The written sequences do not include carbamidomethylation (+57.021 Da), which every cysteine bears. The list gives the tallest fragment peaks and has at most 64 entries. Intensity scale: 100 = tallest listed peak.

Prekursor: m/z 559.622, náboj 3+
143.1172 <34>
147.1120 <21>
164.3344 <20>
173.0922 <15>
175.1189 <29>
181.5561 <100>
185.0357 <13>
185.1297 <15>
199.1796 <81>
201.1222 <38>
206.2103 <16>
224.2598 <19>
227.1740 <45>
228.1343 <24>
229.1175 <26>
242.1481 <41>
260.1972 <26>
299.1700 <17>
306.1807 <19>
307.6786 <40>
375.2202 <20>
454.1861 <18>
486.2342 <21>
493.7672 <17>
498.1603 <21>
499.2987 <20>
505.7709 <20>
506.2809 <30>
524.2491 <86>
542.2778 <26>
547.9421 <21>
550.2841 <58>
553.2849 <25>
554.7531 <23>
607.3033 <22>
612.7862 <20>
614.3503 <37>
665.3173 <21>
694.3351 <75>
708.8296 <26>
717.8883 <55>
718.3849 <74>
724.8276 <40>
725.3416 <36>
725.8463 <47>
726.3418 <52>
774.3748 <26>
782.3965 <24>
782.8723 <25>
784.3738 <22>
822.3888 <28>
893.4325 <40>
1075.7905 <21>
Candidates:
1) ILKDEGQAQGDFDIK [99%]
Elemental formula: C73H117N19O26
Theoretical neutral mass: 1675.8417 Da
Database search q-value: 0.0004
From protein: Tudor domain-containing protein 7 (Tdrd7, Q8K1H1)
Protein positions: 401-415
Taxon: Mus musculus
Observed mass: 1675.844 Da
Interpreted peaks:
147.1120 y1
199.1796 a2
227.1740 b2
260.1972 y2
375.2202 y3
694.3351 y6
725.8463 y13 2+
726.3418 y13 2+ isotope
782.3965 y14 2+
822.3888 y7
893.4325 y8

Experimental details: The sample comes from Mus musculus. Recorded for this sample: strain: immortalized bone-marrow-derived macrophages (iBMDM); material: cells; genotype: wild type; treatment: Pam3CSK4 priming then transfected Kdo2-lipid A (double stimulation); time: 6 h priming then 24 h transfection. Digested with trypsin. Fragmentation was carried out by HCD, with LTQ Orbitrap Elite as the instrument.